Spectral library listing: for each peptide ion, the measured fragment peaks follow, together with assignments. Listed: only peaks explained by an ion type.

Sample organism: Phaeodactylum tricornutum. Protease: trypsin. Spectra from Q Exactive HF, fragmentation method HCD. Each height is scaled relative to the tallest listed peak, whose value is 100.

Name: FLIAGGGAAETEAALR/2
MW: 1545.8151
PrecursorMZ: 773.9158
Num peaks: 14
120.081 97 imm. F
175.119 71 y1
233.165 97 a2
261.160 100 b2
299.172 29 internal IAGG
430.279 10 y4
660.370 25 y6
860.444 33 y8
988.507 12 b11
1045.523 13 y11
1046.529 14 y11 M+1
1102.550 72 y12
1173.588 86 y13
1286.674 12 y14
Confidence in the match: almost certain

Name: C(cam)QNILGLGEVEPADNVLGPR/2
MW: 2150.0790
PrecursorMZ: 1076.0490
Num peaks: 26
133.043 12 a1
175.120 6 y1
200.140 8 internal NI-CO
228.134 19 internal NI
229.117 6 internal EV
243.109 7 internal QN
272.069 9 b2-NH3
272.171 6 y2
289.096 59 b2
329.192 20 y3
341.218 9 internal NIL
356.192 7 internal QNI
386.115 12 b3-NH3
403.139 100 b3
442.279 8 y4
488.226 22 a4
499.198 8 b4-NH3
516.225 50 b4
655.388 76 y6
938.503 76 y9
1050.537 9 y10-NH3
1067.540 23 y10
1166.604 29 y11
1352.687 72 y13
1522.805 60 y15
1635.850 31 y16
Confidence in the match: almost certain

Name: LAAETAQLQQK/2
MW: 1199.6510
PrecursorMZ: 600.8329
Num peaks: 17
101.071 20 imm. Q
102.055 8 imm. E
129.102 33 y1-H2O
130.086 13 y1-NH3
147.113 11 y1
157.133 64 a2
185.128 100 b2
256.165 24 b3
257.162 5 y2-H2O
258.145 8 y2-NH3
272.126 7 internal AAE
385.218 19 y3-H2O
386.203 19 y3-NH3
516.311 8 y4
715.410 7 y6
816.448 9 y7
1016.530 11 y9
Confidence in the match: almost certain